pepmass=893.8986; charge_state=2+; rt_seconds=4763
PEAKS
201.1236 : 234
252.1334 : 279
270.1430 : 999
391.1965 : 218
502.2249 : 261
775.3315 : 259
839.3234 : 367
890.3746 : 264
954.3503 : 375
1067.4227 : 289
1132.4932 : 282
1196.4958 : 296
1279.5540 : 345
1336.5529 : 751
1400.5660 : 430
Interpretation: VTSVGFEIDGEM[+15.9949]DM[+15.9949]PK
Match probability: 90%
PTMs: oxidation on M12 and oxidation on M14; Molecular formula: C75H119N17O29S2; Precursor error: +1.4 ppm; Matched intensity: 63%; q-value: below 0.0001; Protein: CobW C-terminal domain-containing protein (CHLRE_05g234652v5, A0A2K3DSM1); Position in protein: 320-335; Taxon: Chlamydomonas reinhardtii; Measured neutral mass: 1785.783 Da; Order taken from the database: V1-T2, S3-V4, G5-F6, G10-D13, M14-K16
Fragment assignments:
391.1965 y3 +M[+15.9949]PK
839.3234 y7
954.3503 y8 +D
1067.4227 y9 +I
1196.4958 y10 +E
1400.5660 y12 +GF
201.1236 b2 +VT
1279.5540 y11-CH4SO
270.1430 b3-H2O

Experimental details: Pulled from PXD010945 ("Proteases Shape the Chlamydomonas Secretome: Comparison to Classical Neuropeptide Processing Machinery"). Organism: Chlamydomonas reinhardtii. The digesting enzyme was trypsin. Acquisition was done on Orbitrap Fusion.